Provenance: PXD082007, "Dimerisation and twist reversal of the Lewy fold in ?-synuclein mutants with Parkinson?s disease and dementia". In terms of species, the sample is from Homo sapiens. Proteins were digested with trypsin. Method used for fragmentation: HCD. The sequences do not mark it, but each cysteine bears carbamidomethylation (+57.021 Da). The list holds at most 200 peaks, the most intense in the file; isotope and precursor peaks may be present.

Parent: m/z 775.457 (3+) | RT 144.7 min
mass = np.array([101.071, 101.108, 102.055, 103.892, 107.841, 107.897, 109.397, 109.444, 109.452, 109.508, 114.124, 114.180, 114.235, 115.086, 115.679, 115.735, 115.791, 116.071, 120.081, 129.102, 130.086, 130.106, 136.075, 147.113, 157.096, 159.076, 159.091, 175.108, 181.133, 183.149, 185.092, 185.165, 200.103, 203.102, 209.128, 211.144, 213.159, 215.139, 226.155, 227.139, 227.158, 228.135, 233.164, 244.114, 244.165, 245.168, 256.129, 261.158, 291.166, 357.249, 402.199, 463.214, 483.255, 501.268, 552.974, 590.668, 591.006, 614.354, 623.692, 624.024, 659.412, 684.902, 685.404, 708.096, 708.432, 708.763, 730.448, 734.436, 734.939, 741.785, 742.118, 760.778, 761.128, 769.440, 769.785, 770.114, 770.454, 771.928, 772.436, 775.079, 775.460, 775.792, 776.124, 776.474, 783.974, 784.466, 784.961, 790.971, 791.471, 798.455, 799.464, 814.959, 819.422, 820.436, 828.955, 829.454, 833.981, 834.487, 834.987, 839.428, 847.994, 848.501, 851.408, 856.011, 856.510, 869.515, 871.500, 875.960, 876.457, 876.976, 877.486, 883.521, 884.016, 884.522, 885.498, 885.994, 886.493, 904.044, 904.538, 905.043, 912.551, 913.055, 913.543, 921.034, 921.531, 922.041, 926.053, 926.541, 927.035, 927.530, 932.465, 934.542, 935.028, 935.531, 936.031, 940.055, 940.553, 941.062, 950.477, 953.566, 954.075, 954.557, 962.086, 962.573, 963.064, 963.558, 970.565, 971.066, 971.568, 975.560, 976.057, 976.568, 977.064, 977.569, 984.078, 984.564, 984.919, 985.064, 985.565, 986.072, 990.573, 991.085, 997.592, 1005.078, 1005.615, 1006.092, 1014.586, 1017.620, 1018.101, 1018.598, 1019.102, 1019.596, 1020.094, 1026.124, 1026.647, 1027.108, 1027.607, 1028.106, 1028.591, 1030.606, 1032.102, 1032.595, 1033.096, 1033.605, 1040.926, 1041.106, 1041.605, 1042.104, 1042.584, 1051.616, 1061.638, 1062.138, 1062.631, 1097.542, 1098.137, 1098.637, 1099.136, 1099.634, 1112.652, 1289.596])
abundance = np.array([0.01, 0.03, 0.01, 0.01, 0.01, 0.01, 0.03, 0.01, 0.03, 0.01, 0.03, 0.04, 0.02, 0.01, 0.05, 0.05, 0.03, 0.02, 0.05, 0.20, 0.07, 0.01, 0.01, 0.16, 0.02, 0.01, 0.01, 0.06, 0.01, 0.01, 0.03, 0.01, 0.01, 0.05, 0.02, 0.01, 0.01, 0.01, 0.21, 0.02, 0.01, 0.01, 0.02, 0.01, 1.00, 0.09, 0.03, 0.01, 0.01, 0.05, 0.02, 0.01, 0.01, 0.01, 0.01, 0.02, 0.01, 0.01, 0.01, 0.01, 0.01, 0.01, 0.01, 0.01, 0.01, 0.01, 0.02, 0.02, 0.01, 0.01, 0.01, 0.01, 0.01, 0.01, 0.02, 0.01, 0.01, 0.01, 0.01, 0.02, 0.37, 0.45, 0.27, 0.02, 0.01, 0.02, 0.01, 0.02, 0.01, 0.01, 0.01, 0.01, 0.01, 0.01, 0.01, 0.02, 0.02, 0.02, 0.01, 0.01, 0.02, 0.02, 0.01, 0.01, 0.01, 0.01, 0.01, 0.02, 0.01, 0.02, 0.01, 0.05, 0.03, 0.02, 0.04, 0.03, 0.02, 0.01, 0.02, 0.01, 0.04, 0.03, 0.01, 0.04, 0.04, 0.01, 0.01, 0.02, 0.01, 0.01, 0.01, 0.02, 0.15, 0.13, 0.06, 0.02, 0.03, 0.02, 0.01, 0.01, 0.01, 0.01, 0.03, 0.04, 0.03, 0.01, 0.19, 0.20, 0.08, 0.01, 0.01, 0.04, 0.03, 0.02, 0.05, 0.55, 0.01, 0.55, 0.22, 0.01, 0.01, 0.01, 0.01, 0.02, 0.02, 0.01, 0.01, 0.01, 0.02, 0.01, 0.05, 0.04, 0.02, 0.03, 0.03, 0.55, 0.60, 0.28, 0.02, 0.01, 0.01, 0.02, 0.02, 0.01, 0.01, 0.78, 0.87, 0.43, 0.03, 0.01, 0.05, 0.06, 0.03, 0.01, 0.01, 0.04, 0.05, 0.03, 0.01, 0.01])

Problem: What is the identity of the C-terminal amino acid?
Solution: Lysine, K.

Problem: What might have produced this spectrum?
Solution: TTAQVLIRFPMQRNLVVIPK, probability 99%

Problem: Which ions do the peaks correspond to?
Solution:
147.113	y1
244.165	y2
357.249	y3
856.011	y14^2
912.551	y15^2
962.086	y16^2
1026.124	y17^2
1061.638	y18^2
708.096	y18^3
203.102	b2
402.199	b4
501.268	b5
614.354	b6
1030.606	b9
771.928	b13^2
828.955	b14^2
885.498	b15^2
935.028	b16^2
984.564	b17^2
1041.106	b18^2
129.102	y1-H2O
130.086	y1-NH3
226.155	y2-H2O
227.139	y2-NH3
904.044	y15-NH3^2
953.566	y16-NH3^2
185.092	b2-H2O
256.129	b3-H2O
483.255	b5-H2O
820.436	b14-NH3^2
876.976	b15-NH3^2
975.560	b17-H2O^2
976.057	b17-NH3^2
1032.102	b18-H2O^2
1032.595	b18-NH3^2
175.108	a2
769.785	prec-NH3^3
775.460	prec^3
183.149	int. IP-CO
185.165	int. VL-CO
200.103	int. AQ
211.144	int. IP
213.159	int. VL
228.135	int. QV
101.071	imm. Q
101.108	imm. K
120.081	imm. F
130.106	y1-H2O isotope
227.158	y2-H2O isotope
245.168	y2 isotope
708.432	y18^3 isotope
708.763	y18^3 2nd isotope
770.114	prec-NH3^3 isotope
770.454	prec-NH3^3 2nd isotope
772.436	b13^2 isotope
775.792	prec^3 isotope
776.124	prec^3 2nd isotope
829.454	b14^2 isotope
856.510	y14^2 isotope
885.994	b15^2 isotope
886.493	b15^2 2nd isotope
904.538	y15-NH3^2 isotope
905.043	y15-NH3^2 2nd isotope
913.055	y15^2 isotope
935.531	b16^2 isotope
936.031	b16^2 2nd isotope
954.075	y16-NH3^2 isotope
985.064	b17^2 isotope
985.565	b17^2 2nd isotope
986.072	b17^2 3rd isotope
1033.096	b18-NH3^2 isotope
1033.605	b18-NH3^2 2nd isotope
1041.605	b18^2 isotope
1042.104	b18^2 2nd isotope
1062.138	y18^2 isotope
1062.631	y18^2 2nd isotope